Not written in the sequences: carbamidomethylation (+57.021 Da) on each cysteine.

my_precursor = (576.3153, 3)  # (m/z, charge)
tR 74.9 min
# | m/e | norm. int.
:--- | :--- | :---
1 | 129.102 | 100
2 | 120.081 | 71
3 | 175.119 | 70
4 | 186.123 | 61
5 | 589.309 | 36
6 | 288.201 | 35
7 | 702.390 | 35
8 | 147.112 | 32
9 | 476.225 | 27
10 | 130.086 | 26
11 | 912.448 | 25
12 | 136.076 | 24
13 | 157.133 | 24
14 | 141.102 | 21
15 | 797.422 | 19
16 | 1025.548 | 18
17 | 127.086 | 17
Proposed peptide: RGFDLLLDDGSHLIR [99%]
Modifications: none
Share of listed intensity explained: 52%
Annotation: imm F 120.08 | y1 175.12 | y2 288.20 | b4 476.23 | b5 589.31 | b6 702.39 | y7 797.42 | y8 912.45 | y9 1025.55

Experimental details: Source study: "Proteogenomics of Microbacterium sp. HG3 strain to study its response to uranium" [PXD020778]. The sample material stems from Microbacterium sp. Digestion: trypsin. The experiment used Q Exactive HF as its mass spectrometer.